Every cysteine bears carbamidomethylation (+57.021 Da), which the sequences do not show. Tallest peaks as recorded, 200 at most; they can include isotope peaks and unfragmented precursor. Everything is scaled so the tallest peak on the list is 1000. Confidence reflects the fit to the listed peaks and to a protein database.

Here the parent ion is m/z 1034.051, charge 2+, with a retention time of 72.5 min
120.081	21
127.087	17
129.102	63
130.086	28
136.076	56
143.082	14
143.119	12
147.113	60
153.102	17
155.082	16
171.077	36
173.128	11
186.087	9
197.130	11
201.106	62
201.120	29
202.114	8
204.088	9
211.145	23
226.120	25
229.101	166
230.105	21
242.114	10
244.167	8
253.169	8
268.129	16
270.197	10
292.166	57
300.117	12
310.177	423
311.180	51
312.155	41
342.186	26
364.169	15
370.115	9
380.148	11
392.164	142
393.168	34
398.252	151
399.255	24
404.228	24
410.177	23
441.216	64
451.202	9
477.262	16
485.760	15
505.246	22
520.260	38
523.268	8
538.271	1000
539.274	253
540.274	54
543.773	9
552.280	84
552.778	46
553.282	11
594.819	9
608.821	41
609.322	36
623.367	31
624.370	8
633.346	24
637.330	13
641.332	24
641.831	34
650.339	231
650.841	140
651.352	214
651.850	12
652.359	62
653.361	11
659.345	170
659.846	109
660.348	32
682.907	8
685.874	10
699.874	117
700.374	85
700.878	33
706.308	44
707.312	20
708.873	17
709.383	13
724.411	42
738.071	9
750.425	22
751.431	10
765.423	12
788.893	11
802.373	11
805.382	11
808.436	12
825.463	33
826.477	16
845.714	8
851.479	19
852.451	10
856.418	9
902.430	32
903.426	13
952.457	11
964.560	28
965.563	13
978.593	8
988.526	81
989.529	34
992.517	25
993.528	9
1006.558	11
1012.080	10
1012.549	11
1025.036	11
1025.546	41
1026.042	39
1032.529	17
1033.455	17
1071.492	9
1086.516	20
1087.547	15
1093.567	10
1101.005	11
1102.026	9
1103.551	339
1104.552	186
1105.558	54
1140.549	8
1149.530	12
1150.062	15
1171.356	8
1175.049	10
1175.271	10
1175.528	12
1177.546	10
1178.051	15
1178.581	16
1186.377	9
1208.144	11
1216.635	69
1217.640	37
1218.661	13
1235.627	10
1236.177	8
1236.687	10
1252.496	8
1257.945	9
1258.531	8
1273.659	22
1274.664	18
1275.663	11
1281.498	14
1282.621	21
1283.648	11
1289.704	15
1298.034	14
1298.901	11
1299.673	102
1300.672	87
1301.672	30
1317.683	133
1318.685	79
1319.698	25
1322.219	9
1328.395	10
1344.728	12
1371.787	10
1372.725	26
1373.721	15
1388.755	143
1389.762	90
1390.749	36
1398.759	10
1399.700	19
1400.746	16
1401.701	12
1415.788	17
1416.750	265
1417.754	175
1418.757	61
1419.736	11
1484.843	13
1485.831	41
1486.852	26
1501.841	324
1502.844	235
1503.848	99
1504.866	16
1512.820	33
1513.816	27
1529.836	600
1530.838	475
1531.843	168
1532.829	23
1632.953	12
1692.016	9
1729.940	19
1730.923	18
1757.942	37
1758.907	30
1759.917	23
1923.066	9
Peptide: RLQPQTTYDITVLPMYK
Confidence: 99%
Formula: C94H151N23O27S
Intensity explained: 84%
Bonds covered: 13 of 16
Source protein: Collagen alpha-1(XII) chain (Col12a1, Q60847)
Position in protein: 1054-1070
Residues whose order the peaks leave open: R1-Q3, P4-Q5
Fragment ions: 538.271 y_4; 1529.836 b_13; 1530.838 b_13 13C; 310.177 y_2; 1103.551 b_9; 1501.841 a_13; 1416.750 b_12; 539.274 y_4 13C; 1502.844 a_13 13C; 650.339 b_11-H2O^2; 651.352 y_5; 1104.552 b_9 13C; 1417.754 b_12 13C; 659.345 b_11^2; 1531.843 b_13 13C2; 229.101 internal-PM; 398.252 b_3; 1388.755 a_12; 392.164 internal-PMY; 650.841 b_11-H2O^2 13C; 1317.683 b_11; 699.874 b_12-H2O^2; 659.846 b_11^2 13C; 1299.673 b_11-H2O; 1503.848 a_13 13C2; 1389.762 a_12 13C; 1300.672 b_11-H2O 13C; 700.374 b_12-H2O^2 13C; 552.280 b_9^2; 988.526 b_8; 1318.685 b_11 13C; 1216.635 b_10; 441.216 y_3; 129.102 y_1-H2O; 652.359 y_5 13C; 201.106 internal-PM-CO; 1418.757 b_12 13C2; 147.113 y_1; 292.166 y_2-H2O; 136.076 Imm-Y; 1105.558 b_9 13C2; 540.274 y_4 13C2; 311.180 y_2 13C; 552.778 b_9^2 13C; 706.308 internal-PQTTYD; 724.411 b_6; 608.821 b_10^2; 1025.546 precursor-NH3^2; 1026.042 precursor-NH3^2 13C; 520.260 y_4-H2O; 1217.640 b_10 13C; 1757.942 b_15; 609.322 b_10^2 13C; 393.168 internal-PMY 13C; 989.529 b_8 13C; 1512.820 b_13-NH3; 825.463 b_7; 700.878 b_12-H2O^2 13C2; 660.348 b_11^2 13C2; 623.367 b_5; 1301.672 b_11-H2O 13C2; 964.560 y_8; 130.086 y_1-NH3; 1513.816 b_13-NH3 13C; 342.186 internal-LPM; 1319.698 b_11 13C2; 226.120 internal-QP; 399.255 b_3 13C; 211.145 internal-LP; 750.425 y_6; 505.246 internal-LPMY; 230.105 internal-PM 13C; 707.312 internal-PQTTYD 13C; 1086.516 b_9-NH3; 851.479 y_7; 1729.940 a_15; 708.873 b_12^2; 485.760 b_8-H2O^2; 965.563 y_8 13C; 808.436 b_7-NH3; 765.423 b_13^2; 553.282 b_9^2 13C2; 653.361 y_5 13C2; 380.148 internal-TYD; 751.431 y_6 13C; 624.370 b_5 13C; 253.169 b_2-NH3

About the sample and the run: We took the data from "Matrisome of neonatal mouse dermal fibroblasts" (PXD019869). Sample: Mus musculus. Experimental condition: material: extracellular matrix deposited by neonatal dermal fibroblasts; genotype: wild type; extract: decellularized matrix, urea solubilized, deglycosylated, Lys-C/trypsin digest. Digestion enzyme: trypsin. Note that the instrument was LTQ Orbitrap Velos.